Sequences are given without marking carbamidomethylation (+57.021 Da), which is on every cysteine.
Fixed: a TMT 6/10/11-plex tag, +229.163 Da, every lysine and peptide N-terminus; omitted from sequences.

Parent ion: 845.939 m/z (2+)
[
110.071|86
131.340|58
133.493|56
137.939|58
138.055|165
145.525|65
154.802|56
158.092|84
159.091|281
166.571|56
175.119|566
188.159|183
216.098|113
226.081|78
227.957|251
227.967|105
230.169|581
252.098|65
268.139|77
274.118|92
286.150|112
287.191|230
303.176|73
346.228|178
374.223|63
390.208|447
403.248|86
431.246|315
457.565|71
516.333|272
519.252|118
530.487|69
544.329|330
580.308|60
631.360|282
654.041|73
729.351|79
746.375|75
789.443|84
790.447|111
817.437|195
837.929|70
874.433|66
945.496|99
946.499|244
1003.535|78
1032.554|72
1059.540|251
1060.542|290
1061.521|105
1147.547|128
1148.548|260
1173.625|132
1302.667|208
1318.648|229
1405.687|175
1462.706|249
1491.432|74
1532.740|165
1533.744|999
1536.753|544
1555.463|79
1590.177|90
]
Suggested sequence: GSGISWQNIESQR
Reliability: confident, 99%
Close rivals: none close
Share of listed intensity explained: 48%; Bond coverage: 12 of 12; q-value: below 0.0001; Protein's organism: Drosophila melanogaster; Precursor neutral mass: 1689.863 Da; Stretches of unproven order: none
Fragment assignments:
y1-NH3: 158.092
imm W: 159.091
y1: 175.119
cleaved tag: 230.169
y2-NH3: 286.150
b1: 287.191
y2: 303.176
a2: 346.228
b2: 374.223
y3: 390.208
a3: 403.248
b3: 431.246
a4: 516.333
y4: 519.252
b4: 544.329
b5: 631.360
y6-NH3: 729.351
y6: 746.375
a6: 789.443
b6: 817.437
y7: 874.433
b7: 945.496
b8: 1059.540
b8 isotope: 1060.542
y9: 1147.547

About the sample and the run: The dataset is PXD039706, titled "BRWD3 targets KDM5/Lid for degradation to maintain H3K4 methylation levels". Species of origin: Drosophila melanogaster. Digestion of the proteins employed trypsin. The fragmentation method was HCD, and the measurements were made on Orbitrap Fusion.